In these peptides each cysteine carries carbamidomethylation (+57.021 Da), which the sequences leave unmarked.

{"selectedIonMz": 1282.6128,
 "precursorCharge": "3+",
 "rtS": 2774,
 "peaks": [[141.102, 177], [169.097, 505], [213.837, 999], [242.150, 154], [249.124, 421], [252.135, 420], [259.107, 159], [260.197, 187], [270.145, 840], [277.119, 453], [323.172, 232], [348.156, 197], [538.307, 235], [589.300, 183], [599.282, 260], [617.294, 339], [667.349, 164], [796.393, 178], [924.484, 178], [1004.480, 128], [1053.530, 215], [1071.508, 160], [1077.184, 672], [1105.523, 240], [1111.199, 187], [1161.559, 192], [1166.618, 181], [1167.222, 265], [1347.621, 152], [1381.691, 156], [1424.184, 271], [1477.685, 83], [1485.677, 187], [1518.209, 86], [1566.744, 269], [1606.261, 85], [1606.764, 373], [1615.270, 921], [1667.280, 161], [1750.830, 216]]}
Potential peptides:
- EFAPATPPSTPHNSSVGSLSENEQNTIEKEEFMLK	0.90
PTMs: none
Chemical formula: C166H257N43O60S
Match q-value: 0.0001
Protein: A-kinase anchor protein 11 (AKAP11, Q9UKA4)
Residues: 1131-1165
Measured neutral mass: 3844.817 Da
Fragment ions:
| m/z | ion |
|---|---|
| 260.197 | y2 |
| 538.307 | y4 |
| 667.349 | y5 |
| 796.393 | y6 |
| 924.484 | y7 |
| 1053.530 | y8 |
| 1166.618 | y9 |
| 1424.184 | y25 2+ |
| 1518.209 | y27 2+ |
| 1566.744 | y28 2+ |
| 1615.270 | y29 2+ |
| 277.119 | b2 |
| 348.156 | b3 |
| 617.294 | b6 |
| 1606.261 | y29-H2O 2+ |
| 1606.764 | y29-NH3 2+ |
| 259.107 | b2-H2O |
| 599.282 | b6-H2O |
| 249.124 | a2 |
| 589.300 | a6 |
| 141.102 | int. AP-CO |
| 169.097 | int. AP |
| 252.135 | int. PAT-H2O |
| 270.145 | int. PAT |

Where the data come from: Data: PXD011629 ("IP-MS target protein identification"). Antibody cross-linked to CNBr-activated Sepharose 4B, pull-down from membrane or nuclear extracts; target band excised from Coomassie-stained SDS-PAGE, in-gel digested; LC-MS/MS on Q Exactive or LTQ Orbitrap Velos. Sample details: material: SDS-PAGE gel band of immunoprecipitate; treatment: immunoprecipitation with monoclonal antibody; extract: antibody pull-down, in-gel digest. Digestion: trypsin. Frag. method: HCD.